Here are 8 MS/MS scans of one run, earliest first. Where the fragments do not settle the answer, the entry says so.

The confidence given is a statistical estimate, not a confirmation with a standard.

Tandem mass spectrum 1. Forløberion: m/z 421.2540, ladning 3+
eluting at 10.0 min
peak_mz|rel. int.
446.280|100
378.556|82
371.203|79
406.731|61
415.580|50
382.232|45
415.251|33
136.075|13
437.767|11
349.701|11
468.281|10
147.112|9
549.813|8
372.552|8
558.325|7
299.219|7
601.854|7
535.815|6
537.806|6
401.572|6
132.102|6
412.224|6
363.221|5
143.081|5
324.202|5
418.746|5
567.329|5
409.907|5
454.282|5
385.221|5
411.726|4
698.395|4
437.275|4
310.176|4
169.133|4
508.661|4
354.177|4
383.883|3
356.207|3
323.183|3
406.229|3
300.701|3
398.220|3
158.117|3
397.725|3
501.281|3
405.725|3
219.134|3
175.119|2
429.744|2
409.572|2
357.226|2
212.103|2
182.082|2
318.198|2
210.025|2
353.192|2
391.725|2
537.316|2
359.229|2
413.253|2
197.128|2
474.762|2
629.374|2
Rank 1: RVDGRRLVYK (0.80); alternatively something else (0.20)
Assignments: 446.280 [y7(2+)], 371.203 [b3], 415.580 [p-17(3+)], 415.251 [p-18(3+)], 136.075 [Imm-Y], 437.767 [y7-17(2+)], 468.281 [b8-17(2+)], 147.112 [y1], 549.813 [b9-17(2+)], 558.325 [b9(2+)], 418.746 [b7-17(2+)], 310.176 [y2], 354.177 [b3-17], 353.192 [b3-18]

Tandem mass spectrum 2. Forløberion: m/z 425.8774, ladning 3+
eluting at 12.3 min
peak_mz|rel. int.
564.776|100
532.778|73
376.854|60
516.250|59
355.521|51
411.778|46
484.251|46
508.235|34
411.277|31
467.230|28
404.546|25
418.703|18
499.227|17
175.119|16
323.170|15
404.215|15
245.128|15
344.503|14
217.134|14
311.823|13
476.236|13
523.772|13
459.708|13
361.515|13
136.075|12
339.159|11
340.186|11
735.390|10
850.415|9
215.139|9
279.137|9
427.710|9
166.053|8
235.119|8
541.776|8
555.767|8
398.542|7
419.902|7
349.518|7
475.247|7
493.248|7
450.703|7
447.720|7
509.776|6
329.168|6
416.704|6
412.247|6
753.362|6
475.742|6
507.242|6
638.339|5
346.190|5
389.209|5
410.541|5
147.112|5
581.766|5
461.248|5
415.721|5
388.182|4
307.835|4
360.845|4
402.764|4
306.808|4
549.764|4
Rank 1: FPHRSEKDM[Oxidation]L (0.90)
Theoretical neutral mass: 1274.6078 Da; Error: +2.0 ppm; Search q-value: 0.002; Protein match: CCR4-NOT transcription complex subunit 2 (CNOT2, Q9NZN8)
Assignments: 564.776 [y9(2+)], 532.778 [y9-64(2+)], 376.854 [y9(3+)], 516.250 [y8(2+)], 484.251 [y8-64(2+)], 404.546 [p-64(3+)], 245.128 [b2], 344.503 [y8(3+)], 217.134 [a2], 735.390 [int PHRSEK], 215.139 [y2-64], 279.137 [y2], 555.767 [y9-18(2+)], 447.720 [y7(2+)], 507.242 [y8-18(2+)], 415.721 [y7-64(2+)]

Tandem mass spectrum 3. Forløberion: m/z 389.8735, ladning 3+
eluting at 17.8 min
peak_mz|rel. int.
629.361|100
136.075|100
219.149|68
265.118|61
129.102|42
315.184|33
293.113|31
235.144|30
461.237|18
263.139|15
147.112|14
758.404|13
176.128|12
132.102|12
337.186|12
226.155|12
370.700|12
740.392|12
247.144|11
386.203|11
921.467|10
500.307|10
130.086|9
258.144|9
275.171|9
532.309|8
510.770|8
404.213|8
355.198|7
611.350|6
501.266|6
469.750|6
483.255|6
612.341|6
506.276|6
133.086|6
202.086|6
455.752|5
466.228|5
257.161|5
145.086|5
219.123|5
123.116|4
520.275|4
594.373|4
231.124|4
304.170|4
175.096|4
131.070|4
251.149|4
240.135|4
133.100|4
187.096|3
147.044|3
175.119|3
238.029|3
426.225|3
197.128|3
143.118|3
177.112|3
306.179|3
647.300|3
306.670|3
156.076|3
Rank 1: FVYEPKEQK (0.99)
Theoretical neutral mass: 1166.5972 Da; Error: +1.3 ppm; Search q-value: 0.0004; Protein match: Gamma-interferon-inducible protein 16 (IFI16, Q16666)
Assignments: 629.361 [y5], 136.075 [Imm-Y], 219.149 [a2], 265.118 [int YE-28], 129.102 [y1-18], 315.184 [y5(2+)], 293.113 [int YE], 235.144 [int VY-28], 461.237 [y7(2+)], 263.139 [int VY], 147.112 [y1], 758.404 [y6], 337.186 [int EPK-18], 226.155 [int PK], 370.700 [y6-18(2+)], 740.392 [y6-18], 247.144 [b2], 386.203 [y3-18], 921.467 [y7], 130.086 [y1-17], 258.144 [y2-17], 275.171 [y2], 532.309 [y4], 510.770 [y8(2+)], 404.213 [y3], 355.198 [int EPK], 611.350 [y5-18], 483.255 [int PKEQ], 257.161 [y2-18], 306.179 [y5-18(2+)], 306.670 [y5-17(2+)]

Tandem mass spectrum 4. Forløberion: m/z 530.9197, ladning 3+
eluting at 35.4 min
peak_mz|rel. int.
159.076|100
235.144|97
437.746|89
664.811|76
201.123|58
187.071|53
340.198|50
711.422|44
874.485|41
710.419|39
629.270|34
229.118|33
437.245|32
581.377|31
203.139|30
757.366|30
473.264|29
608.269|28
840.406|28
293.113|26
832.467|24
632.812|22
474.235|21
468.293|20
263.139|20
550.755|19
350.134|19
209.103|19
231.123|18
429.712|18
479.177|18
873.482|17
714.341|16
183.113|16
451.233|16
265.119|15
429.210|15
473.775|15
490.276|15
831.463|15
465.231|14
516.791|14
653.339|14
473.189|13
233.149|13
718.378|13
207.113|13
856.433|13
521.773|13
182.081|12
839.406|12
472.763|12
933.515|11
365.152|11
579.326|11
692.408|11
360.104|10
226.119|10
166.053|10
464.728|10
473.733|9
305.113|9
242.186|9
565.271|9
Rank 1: YVIDEDVKSGRYM[Oxidation] (0.99)
Theoretical neutral mass: 1589.7396 Da; Error: -1.4 ppm; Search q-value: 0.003; Protein match: Cytospin-A (SPECC1L, Q69YQ0)
Assignments: 235.144 [a2], 664.811 [y11(2+)], 629.270 [y5], 757.366 [y6], 608.269 [y10(2+)], 632.812 [y11-64(2+)], 263.139 [b2], 550.755 [y9(2+)], 714.341 [y12(2+)], 265.119 [y2-64], 473.189 [int IDED], 856.433 [y7], 839.406 [y7-17], 360.104 [int DED], 166.053 [y1], 565.271 [y5-64]

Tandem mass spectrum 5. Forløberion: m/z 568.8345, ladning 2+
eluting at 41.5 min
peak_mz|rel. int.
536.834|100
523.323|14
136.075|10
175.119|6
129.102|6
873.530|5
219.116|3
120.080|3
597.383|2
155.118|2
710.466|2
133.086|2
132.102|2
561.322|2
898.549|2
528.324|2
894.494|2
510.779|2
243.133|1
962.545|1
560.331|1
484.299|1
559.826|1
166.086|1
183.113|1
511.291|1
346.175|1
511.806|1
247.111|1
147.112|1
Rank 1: M[Oxidation]VYLIRVAR (0.90)
Theoretical neutral mass: 1135.6536 Da; Error: +0.8 ppm; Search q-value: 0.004; Protein match: Kunitz-type protease inhibitor 2 (SPINT2, O43291)
Assignments: 536.834 [p-64(2+)], 136.075 [Imm-Y], 175.119 [y1], 873.530 [y7-17], 219.116 [a2], 597.383 [y5-17], 710.466 [y6-17], 898.549 [b8-64], 962.545 [b8], 560.331 [p-17(2+)], 484.299 [y4-17], 559.826 [p-18(2+)], 183.113 [b2-64], 346.175 [b3-64], 247.111 [b2]

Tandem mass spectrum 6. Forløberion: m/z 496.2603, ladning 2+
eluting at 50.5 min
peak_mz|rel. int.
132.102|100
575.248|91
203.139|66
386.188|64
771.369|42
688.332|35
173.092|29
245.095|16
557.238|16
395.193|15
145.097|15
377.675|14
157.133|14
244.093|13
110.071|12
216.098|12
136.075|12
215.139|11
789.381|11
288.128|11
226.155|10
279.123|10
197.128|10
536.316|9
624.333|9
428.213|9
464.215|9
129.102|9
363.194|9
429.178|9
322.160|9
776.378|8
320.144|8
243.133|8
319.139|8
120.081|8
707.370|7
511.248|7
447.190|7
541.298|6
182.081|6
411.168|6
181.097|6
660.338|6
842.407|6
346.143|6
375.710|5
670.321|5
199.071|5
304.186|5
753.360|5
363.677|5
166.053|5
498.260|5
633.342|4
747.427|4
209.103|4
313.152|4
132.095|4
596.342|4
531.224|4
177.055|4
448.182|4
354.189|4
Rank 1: ELNMSLTAL (0.99)
Theoretical neutral mass: 990.5056 Da; Error: +0.5 ppm; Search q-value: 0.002; Protein match: Tektin-4 (TEKT4, Q8WW24)
Assignments: 132.102 [y1], 575.248 [b5], 203.139 [y2], 771.369 [b7-18], 688.332 [b6], 173.092 [int TA], 557.238 [b5-18], 145.097 [int TA-28], 215.139 [a2], 789.381 [b7], 243.133 [b2], 660.338 [a6], 842.407 [b8-18], 670.321 [b6-18], 304.186 [y3]

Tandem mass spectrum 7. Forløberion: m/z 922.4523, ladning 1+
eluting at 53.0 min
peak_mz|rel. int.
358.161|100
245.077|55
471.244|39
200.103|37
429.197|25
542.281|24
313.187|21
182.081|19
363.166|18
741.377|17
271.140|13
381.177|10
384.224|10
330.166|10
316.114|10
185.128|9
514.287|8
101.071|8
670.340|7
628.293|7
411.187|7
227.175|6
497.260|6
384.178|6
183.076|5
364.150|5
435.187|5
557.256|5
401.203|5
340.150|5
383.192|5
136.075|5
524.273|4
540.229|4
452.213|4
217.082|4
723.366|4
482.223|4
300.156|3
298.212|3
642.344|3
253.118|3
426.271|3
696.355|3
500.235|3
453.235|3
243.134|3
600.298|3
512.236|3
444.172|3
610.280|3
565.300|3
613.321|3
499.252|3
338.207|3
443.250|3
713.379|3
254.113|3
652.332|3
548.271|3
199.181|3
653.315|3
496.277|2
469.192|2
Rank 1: DEILAQAY (0.99)
Theoretical neutral mass: 921.4444 Da; Error: +0.7 ppm; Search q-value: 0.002; Protein match: Separin (ESPL1, Q14674)
Assignments: 358.161 [b3], 245.077 [b2], 471.244 [b4], 200.103 [int AQ], 542.281 [b5], 313.187 [int LAQ], 182.081 [y1], 363.166 [y3-18], 741.377 [b7], 271.140 [int AQA], 381.177 [y3], 384.224 [int LAQA], 330.166 [a3], 185.128 [int LA], 514.287 [a5], 101.071 [Imm-Q], 670.340 [b6], 227.175 [int IL], 435.187 [y4-17], 136.075 [Imm-Y], 524.273 [b5-18], 452.213 [y4], 217.082 [a2], 723.366 [b7-18], 298.212 [int ILA], 642.344 [a6], 253.118 [y2], 426.271 [int ILAQ], 453.235 [b4-18], 243.134 [int EI], 565.300 [y5], 443.250 [a4], 713.379 [a7], 652.332 [b6-18], 548.271 [y5-17], 199.181 [int IL-28], 653.315 [b6-17]

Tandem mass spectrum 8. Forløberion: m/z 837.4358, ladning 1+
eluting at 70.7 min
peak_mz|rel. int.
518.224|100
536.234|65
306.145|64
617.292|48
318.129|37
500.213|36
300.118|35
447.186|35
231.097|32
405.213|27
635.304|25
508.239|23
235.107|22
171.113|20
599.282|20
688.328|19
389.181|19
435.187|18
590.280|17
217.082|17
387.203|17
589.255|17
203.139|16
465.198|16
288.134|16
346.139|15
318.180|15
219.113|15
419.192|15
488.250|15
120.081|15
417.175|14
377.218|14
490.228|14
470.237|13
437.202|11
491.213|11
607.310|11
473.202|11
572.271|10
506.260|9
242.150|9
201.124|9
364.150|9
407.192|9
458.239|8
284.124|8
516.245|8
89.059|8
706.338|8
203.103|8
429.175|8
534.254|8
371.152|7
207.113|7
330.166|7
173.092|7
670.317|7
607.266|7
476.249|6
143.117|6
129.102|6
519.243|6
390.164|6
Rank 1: TESFAVAL (0.98)
Theoretical neutral mass: 836.4280 Da; Error: +0.6 ppm; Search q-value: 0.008; Protein match: Anaphase-promoting complex subunit 5 (ANAPC5, Q9UJX4)
Assignments: 518.224 [b5-18], 536.234 [b5], 306.145 [int SFA], 617.292 [b6-18], 318.129 [b3], 447.186 [b4-18], 231.097 [b2], 405.213 [int SFAV], 635.304 [b6], 508.239 [a5], 688.328 [b7-18], 435.187 [int ESFA], 203.139 [y2], 465.198 [b4], 288.134 [int SFA-18], 346.139 [int ESF-18], 318.180 [int FAV], 120.081 [Imm-F], 437.202 [a4], 607.310 [a6], 242.150 [int AVA], 364.150 [int ESF], 706.338 [b7], 203.103 [a2]

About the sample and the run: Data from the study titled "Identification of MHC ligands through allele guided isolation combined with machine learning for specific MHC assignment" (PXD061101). Sampled organism(s): Homo sapiens. Experimental condition: strain: LP-1; material: cell line MHC class I immunopeptides; extract: 20% acetonitrile C18 elution. Which protease was used? None; the peptides were measured undigested. Instrument = Q Exactive; fragmentation = HCD.